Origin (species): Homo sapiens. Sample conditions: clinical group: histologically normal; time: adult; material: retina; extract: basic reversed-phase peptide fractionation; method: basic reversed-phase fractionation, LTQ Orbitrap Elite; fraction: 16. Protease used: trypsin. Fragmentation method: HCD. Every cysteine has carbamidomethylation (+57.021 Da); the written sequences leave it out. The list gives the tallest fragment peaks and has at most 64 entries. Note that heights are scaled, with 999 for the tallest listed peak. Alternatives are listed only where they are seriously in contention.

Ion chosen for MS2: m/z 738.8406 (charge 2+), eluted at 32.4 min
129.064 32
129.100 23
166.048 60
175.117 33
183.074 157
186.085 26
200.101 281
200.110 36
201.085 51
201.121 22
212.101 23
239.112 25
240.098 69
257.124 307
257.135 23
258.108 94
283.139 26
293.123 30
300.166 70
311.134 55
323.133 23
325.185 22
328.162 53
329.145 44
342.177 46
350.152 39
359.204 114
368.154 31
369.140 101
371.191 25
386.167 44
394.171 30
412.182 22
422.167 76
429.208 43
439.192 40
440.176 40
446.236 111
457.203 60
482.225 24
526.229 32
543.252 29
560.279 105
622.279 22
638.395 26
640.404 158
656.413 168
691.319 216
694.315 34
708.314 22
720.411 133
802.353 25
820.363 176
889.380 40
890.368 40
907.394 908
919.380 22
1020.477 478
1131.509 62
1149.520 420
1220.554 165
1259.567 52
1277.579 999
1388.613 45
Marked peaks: y1 +R at 175.117 | y3 +PS at 359.204 | y4 +S at 446.236 | y5 +N at 560.279 | y6 +M at 691.319 | y7 +E at 820.363 | y8 +S at 907.394 | y9 +I at 1020.477 | y10 +E at 1149.520 | y11 +A at 1220.554 | y12 +G at 1277.579 | b2 +AQ at 200.101 | b3 +G at 257.124 | b4 +A at 328.162 | b5 +E at 457.203 | y3-NH3 at 342.177 | y4-NH3 at 429.208 | y5-NH3 at 543.252 | y7-H2O at 802.353 | y8-H2O at 889.380 | y8-NH3 at 890.368 | y10-H2O at 1131.509 | y12-H2O at 1259.567 | y13-NH3 at 1388.613 | y13-H2O^2 at 694.315 | b2-NH3 at 183.074 | b3-H2O at 239.112 | b3-NH3 at 240.098 | b4-NH3 at 311.134 | b5-H2O at 439.192 | b5-NH3 at 440.176 | a4 at 300.166 | AE internal at 201.085 | GAE internal at 258.108 | GAEI internal at 371.191 | QGAE internal at 386.167
Match: AQGAEISEMNSPSR [99%]
Calculated monoisotopic mass: 1475.6675 Da; Precursor mass error: -0.5 ppm; Bond coverage: 11 of 13; Protein: Cyclic nucleotide-gated channel beta-1 (CNGB1, Q14028); Organism: Homo sapiens